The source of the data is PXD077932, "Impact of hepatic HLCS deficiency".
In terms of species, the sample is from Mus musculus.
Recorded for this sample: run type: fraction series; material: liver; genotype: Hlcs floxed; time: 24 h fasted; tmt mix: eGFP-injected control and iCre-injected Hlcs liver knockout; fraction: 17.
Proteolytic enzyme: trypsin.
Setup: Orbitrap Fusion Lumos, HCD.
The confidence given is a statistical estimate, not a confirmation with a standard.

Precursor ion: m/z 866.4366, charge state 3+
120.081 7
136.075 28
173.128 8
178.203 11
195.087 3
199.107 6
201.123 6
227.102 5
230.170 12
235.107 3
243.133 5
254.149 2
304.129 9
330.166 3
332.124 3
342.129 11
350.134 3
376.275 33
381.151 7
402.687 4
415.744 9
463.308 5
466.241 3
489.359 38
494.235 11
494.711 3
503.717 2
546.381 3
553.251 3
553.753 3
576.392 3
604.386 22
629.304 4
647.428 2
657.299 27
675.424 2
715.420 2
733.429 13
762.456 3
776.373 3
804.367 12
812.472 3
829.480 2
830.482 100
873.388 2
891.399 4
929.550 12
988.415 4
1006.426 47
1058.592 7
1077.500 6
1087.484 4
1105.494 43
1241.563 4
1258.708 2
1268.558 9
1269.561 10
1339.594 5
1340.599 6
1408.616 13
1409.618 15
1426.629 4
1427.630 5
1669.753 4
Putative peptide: HGGELYFSDVYASLEVPEDIK[TMT6plex]
Est. probability: 99%
Chemical formula: C116[13C]4H178N25[15N]O38
Calculated monoisotopic mass: 2596.2900 Da
Precursor mass error: -0.8 ppm
Share of listed intensity explained: 93%
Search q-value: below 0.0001
Source protein: Arsenite methyltransferase (As3mt, Q91WU5)
Location: 178-198
Ion assignments: y5 (830.482) | b9 (1006.426) | b10 (1105.494) | y2 (489.359) | y1 (376.275) | Y immonium (136.075) | b6 (657.299) | y3 (604.386) | b13-H2O isotope (1409.618) | b13-H2O (1408.616) | y4 (733.429) | whole tag (230.170) | y6 (929.550) | b7 (804.367) | PED internal (342.129) | b5 (494.235) | b11 isotope (1269.561) | y5++ (415.744) | b11 (1268.558) | SL-CO internal (173.128) | y7 (1058.592) | F immonium (120.081) | b4 (381.151) | a10 (1077.500) | SL internal (201.123) | PE-CO internal (199.107) | b12 isotope (1340.599) | b13 isotope (1427.630) | EL internal (243.133) | PE internal (227.102) | b12 (1339.594) | a6 (629.304) | b9-H2O (988.415) | b8 (891.399) | b7++ (402.687) | b13 (1426.629) | b10-H2O (1087.484) | b10++ isotope (553.753) | SLE internal (330.166) | b10++ (553.251) | FSD internal (350.134) | FSD-H2O internal (332.124) | b2 (195.087) | FS internal (235.107) | a7 (776.373) | y5-H2O (812.472) | b9-H2O++ (494.711) | a5 (466.241) | b8-H2O (873.388) | b9++ (503.717) | y4-H2O (715.420) | y9 (1258.708)